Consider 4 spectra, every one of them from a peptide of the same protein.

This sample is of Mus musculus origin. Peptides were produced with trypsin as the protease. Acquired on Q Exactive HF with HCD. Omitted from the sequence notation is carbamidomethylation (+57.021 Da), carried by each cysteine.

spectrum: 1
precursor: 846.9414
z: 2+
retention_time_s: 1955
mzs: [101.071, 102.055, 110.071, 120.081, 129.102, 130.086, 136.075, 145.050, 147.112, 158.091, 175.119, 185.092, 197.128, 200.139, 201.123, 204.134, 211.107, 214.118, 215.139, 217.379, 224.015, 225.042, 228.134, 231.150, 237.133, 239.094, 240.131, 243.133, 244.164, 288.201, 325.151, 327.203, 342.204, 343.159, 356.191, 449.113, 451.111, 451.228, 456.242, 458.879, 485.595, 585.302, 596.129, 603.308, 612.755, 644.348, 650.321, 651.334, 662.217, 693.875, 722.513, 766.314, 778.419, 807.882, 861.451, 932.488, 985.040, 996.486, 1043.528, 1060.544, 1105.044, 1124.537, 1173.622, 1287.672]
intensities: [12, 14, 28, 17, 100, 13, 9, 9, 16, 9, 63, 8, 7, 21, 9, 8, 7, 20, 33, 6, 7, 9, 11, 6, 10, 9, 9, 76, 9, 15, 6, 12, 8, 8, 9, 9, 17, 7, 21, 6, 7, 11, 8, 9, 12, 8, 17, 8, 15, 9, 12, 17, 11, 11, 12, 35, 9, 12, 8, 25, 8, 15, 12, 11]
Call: LEVNLQAM(+15.99)KAQFER
Est. probability: 0.99
Interpreted peaks: 101.071 imm(Q), 102.055 imm(E), 120.081 imm(F), 158.091 y1-NH3+, 175.119 y1+, 215.139 a2+, 243.133 b2+, 325.151 int. EVN-H2O, 327.203 int. VNL, 342.204 b3+, 343.159 int. EVN, 356.191 int. NLQ, 451.228 y3+, 456.242 b4+, 650.321 y5+, 778.419 y6+, 861.451 y7-CH4SO+, 932.488 y8-CH4SO+, 996.486 y8+, 1060.544 y9-CH4SO+, 1124.537 y9+, 1287.672 y11-CH4SO+

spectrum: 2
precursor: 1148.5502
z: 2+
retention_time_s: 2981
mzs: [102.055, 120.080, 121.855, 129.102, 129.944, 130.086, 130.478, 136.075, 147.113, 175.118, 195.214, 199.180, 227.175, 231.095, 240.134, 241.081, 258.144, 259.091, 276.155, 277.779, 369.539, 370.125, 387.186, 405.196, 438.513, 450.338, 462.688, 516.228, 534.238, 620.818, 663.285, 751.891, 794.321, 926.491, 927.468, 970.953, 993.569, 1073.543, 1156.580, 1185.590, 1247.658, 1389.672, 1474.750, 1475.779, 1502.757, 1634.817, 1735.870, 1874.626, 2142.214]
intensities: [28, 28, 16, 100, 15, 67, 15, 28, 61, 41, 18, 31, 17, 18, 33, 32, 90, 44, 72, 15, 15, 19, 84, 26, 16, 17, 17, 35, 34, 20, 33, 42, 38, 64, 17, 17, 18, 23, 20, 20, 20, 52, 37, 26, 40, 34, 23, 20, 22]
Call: LLEDRVAEFTTNLMEEEEK
Est. probability: 0.99
Interpreted peaks: 102.055 imm(E), 120.080 imm(F), 129.102 y1-H2O+, 130.086 y1-NH3+, 147.113 y1+, 199.180 a2+, 227.175 b2+, 231.095 int. EE-CO, 241.081 int. EE-H2O, 258.144 y2-H2O+, 259.091 int. EE, 276.155 y2+, 387.186 y3-H2O+, 405.196 y3+, 516.228 y4-H2O+, 534.238 y4+, 663.285 y5+, 751.891 b13++, 794.321 y6+, 926.491 b8+, 970.953 y16++, 1156.580 b10-H2O+

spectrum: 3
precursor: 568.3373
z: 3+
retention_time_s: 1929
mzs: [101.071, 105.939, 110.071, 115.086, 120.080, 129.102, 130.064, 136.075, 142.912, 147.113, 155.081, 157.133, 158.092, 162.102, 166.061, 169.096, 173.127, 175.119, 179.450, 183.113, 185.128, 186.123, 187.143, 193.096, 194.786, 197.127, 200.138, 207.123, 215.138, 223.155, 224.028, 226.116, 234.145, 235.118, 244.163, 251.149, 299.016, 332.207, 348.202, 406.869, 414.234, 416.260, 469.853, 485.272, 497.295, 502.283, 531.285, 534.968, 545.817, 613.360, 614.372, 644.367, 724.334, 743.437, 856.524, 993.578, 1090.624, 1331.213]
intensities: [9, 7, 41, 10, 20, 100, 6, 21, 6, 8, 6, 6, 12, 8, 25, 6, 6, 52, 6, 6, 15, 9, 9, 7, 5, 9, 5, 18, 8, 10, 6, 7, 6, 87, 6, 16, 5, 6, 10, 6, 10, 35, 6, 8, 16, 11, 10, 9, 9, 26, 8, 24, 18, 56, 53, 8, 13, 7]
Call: KAGKLDPHLVLDQLR
Est. probability: 0.99
Interpreted peaks: 101.071 imm(Q), 110.071 imm(H), 120.080 b3-H2O++, 158.092 y1-NH3+, 175.119 y1+, 183.113 b2-NH3+, 186.123 int. GK, 200.138 b2+, 207.123 int. PH-CO, 223.155 int. HL-CO, 235.118 int. PH, 251.149 int. HL, 348.202 int. PHL, 414.234 int. GKLD, 416.260 y3+, 497.295 y8++, 531.285 y4+, 545.817 y9++, 613.360 b6+, 644.367 y5+, 743.437 y6+, 856.524 y7+, 993.578 y8+, 1090.624 y9+

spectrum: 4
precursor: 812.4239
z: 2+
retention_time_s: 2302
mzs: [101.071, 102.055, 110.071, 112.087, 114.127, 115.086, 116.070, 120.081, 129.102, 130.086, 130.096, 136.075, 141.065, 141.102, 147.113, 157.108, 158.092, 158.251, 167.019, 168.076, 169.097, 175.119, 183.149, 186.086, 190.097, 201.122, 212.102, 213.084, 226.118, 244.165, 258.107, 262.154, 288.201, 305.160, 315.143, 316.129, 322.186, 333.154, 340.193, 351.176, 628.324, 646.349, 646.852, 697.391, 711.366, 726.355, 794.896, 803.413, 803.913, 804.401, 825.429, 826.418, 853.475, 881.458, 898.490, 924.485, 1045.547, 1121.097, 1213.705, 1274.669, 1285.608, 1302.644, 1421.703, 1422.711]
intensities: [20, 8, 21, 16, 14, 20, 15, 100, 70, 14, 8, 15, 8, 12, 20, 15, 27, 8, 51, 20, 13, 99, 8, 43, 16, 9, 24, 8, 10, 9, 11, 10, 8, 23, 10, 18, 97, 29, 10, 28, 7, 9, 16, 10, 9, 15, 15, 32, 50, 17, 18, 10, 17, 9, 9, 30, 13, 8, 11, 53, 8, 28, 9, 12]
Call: QGFPNRVVFQEFR
Est. probability: 0.99
Interpreted peaks: 101.071 a1+, 102.055 imm(E), 112.087 imm(R-NH3), 120.081 imm(F), 157.108 y1-H2O+, 158.092 a2+, 168.076 b2-H2O+, 175.119 y1+, 186.086 b2+, 212.102 int. PN, 258.107 int. QE, 305.160 a3+, 315.143 b3-H2O+, 316.129 b3-NH3+, 322.186 y2+, 333.154 b3+, 646.349 y10++, 711.366 y11-NH3++, 726.355 y5+, 803.413 precursor-H2O++, 803.913 precursor-NH3++, 825.429 y6+, 881.458 b8-NH3+, 898.490 b8+, 924.485 y7+, 1045.547 b9+, 1274.669 y10-NH3+, 1285.608 b11-NH3+, 1302.644 b11+

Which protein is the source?
Myosin-9 (Myh9, Q8VDD5).